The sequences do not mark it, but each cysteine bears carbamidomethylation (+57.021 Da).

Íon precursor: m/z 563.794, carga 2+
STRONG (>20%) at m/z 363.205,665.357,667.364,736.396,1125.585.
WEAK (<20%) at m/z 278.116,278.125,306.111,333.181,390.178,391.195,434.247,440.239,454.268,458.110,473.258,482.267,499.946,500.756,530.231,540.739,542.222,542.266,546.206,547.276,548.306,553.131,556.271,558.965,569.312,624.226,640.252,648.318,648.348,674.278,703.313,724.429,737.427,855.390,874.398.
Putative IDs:
- YGGIAPAGHQR [firm, 99%]
Modified residues: none | Chemical formula: C49H75N17O14 | Calculated mass: 1125.5679 Da | Explained intensity: 42% | Cleavages seen: 5 of 10 | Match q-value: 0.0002 | Protein match: COP9 signalosome complex subunit 5a (CSN5A, Q8LAZ7) | Residues: 289-299 | Taxon: Arabidopsis thaliana | Neutral mass: 1125.573 Da | Order not fixed by the main ion series: P6-G8, H9-R11
Labelled peaks: 440.239 = y3 +HQR, 665.357 = y6 +PAG, 333.181 = y6(2+), 736.396 = y7 +A, 482.267 = y10(2+) +GGI, 278.116 = b3 +YGG, 391.195 = b4 +I, 648.318 = y6-17, 363.205 = a4

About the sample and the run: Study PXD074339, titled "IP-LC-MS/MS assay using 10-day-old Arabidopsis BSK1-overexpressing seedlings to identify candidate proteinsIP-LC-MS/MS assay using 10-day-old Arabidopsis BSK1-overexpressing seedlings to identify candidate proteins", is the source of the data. Derived from Arabidopsis thaliana. Sample details: material: seedlings; time: 10 days; extract: anti-GFP immunoprecipitation. The peptides result from digestion with trypsin. Acquired on timsTOF Pro with CID.